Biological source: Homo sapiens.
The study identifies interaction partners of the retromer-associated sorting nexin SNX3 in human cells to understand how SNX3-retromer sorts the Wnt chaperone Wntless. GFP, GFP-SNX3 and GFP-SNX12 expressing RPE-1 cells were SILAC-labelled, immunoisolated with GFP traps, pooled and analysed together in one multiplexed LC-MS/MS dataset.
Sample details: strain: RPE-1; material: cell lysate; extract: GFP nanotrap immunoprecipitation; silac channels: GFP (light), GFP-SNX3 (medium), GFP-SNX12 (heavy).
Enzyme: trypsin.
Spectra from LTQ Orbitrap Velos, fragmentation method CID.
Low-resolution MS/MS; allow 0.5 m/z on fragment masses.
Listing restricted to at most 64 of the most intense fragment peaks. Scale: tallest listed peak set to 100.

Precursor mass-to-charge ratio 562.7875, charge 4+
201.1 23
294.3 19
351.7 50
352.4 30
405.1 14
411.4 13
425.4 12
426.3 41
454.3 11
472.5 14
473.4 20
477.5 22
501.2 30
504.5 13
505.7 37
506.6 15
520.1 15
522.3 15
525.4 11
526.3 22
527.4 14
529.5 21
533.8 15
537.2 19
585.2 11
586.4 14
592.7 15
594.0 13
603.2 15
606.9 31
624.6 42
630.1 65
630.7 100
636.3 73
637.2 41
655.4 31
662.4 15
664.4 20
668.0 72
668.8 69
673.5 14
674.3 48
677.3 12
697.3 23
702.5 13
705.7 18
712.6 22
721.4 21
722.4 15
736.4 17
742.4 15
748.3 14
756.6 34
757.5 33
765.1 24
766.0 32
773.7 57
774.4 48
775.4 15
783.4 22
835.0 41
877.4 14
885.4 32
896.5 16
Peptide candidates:
* DLIHTGVANDHEEDFELR[Label:13C(6)]K[Label:2H(4)]: near certain, 99%
Error: +1.9 ppm
Share of listed intensity explained: 25%
Bonds covered: 10 of 18
Measured neutral mass: 2247.121 Da
Order not fixed by the main ion series: D1-L2, G6-V7, H11-D14, F15-E16, L17-K19
Explained peaks:
426.3	y(3)
702.5	y(5)
606.9	y(9)(2+)
405.1	y(9)(3+)
664.4	y(10)(2+)
721.4	y(11)(2+)
835.0	y(14)(2+)
885.4	y(15)(2+)
636.3	y(16)(3+)
674.3	y(17)(3+)
736.4	b(7)
773.7	b(14)(2+)
201.1	a(2)